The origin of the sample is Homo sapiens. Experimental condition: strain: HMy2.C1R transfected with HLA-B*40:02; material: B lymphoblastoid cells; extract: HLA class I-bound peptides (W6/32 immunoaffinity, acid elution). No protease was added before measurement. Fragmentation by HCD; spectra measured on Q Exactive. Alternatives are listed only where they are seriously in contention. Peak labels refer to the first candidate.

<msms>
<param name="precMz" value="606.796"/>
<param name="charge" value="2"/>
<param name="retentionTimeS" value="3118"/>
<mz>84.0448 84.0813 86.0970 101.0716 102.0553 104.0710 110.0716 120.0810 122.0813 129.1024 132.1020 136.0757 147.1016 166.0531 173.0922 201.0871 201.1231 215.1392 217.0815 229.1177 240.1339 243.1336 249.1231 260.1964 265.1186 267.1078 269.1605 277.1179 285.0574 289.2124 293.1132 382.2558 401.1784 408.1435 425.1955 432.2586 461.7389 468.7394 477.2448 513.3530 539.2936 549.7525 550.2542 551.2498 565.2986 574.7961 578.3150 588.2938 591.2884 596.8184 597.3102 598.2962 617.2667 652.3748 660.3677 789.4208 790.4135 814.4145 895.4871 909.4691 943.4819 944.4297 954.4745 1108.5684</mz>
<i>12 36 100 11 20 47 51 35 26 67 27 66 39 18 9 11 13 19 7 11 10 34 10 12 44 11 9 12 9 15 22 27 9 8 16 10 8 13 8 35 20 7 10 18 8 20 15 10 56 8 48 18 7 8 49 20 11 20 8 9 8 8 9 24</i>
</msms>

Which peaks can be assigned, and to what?
y1: 132.1020
y2: 269.1605
y5: 539.2936
y6: 652.3748
y8^2: 468.7394
b2: 277.1179
b8: 944.4297
a2: 249.1231
prec-CH4SO^2: 574.7961
E-H2O immonium: 84.0448
L/I immonium: 86.0970
E immonium: 102.0553
H immonium: 110.0716
F immonium: 120.0810

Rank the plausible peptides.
{"FEM(+15.99)HIGVNHL": "99%"}

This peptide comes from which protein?
Retinol dehydrogenase 11 (RDH11, Q8TC12), residues 142 to 151.

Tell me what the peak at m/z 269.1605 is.
The ion observed at m/z 269.1605 is y2. It represents the last 2 residues (HL), charge 1+.